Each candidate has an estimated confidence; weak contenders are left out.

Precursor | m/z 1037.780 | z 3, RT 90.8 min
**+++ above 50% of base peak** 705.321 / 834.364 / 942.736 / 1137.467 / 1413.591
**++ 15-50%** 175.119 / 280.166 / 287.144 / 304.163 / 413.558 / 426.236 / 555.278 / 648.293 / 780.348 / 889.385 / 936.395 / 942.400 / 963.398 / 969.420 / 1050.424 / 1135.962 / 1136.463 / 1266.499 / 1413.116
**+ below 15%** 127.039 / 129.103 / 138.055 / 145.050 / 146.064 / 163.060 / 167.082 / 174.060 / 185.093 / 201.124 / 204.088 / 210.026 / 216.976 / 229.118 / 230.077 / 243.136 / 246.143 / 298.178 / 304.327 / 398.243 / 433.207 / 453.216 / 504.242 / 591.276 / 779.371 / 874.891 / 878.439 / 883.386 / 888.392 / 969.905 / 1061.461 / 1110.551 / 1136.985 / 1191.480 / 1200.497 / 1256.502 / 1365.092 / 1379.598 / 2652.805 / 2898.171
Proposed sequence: [Acetyl]-MLPSLQESMDGDEKELESSEEGGSAEER
Certainty: very strong
Alternatives: none
PTMs: acetylation on the N-terminus
Chemical formula: C124H199N33O56S2
Matched intensity: 72%
Backbone bonds with an ion: 19 of 27
Organism: Homo sapiens
Order not fixed by the main ion series: P3-Q6, S8-D10, G11-D12, E13-E15
Annotation:
ion	m/z
y(7)	705.321
y(8)	834.364
y(11)	1137.467
y(26)(3+) 13C	942.736
y(10)	1050.424
y(26)(2+)	1413.116
int PSLQ	426.236
int LPS-H2O	280.166
y(2)	304.163
y(9)	963.398
y(21)(2+) 13C	1136.463
y(12)	1266.499
y(1)	175.119
y(18)(2+)	969.420
b(2)	287.144
int PSLQE	555.278
y(6)	648.293
y(26)(3+)	942.400
y(21)(2+)	1135.962
int PS	185.093
int PS-H2O	167.082
y(22)(2+)	1200.497
b(4)-H2O	453.216
y(13)	1379.598
y(22)-H2O(2+)	1191.480
y(16)-NH3(2+)	874.891
y(4)	504.242
y(16)(2+)	883.386
y(5)	591.276
int LPS	298.178
y(3)	433.207
int EL	243.136
a(1)	146.064
int SL	201.124
b(1)	174.060

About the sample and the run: The sample was obtained from Homo sapiens. Sample conditions: method: LC-MS/MS Q Exactive. For digestion, trypsin was used. Fragment ions were generated by HCD.